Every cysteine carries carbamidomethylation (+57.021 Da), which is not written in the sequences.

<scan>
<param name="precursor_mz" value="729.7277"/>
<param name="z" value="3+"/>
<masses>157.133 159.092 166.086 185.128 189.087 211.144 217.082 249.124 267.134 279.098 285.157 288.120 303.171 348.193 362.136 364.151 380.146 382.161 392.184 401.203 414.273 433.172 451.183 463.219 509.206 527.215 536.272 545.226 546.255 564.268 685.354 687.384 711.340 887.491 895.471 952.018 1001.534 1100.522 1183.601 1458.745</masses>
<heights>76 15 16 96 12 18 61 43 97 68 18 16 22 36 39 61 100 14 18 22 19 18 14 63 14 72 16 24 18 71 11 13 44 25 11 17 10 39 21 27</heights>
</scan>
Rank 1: NAVIHLGHSNGTVSLWSPAVK (prob. 0.90)
Molecular formula: C98H155N29O28
Mass error: +0.7 ppm
Backbone bonds with an ion: 6 of 20
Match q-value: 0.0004
Protein's organism: Mus musculus
Precursor neutral mass: 2186.161 Da
Cleavage: one end was not made by the enzyme
Annotation:
- 887.491: y8
- 1183.601: b12-18
- 414.273: y4
- 285.157: b3
- 952.018: y18^2+
- 159.092: Imm-W
- 687.384: y6
- 685.354: b14-18^2+
- 895.471: y17^2+
- 1001.534: y19^2+

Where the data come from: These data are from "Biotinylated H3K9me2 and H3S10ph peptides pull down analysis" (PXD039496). Source organism: Mus musculus. The sample was digested using trypsin. Mass spectrometer used: Orbitrap Fusion Lumos. The peak lists were processed by MaxQuant, which moves fragments of known charge to their 1+ m/z.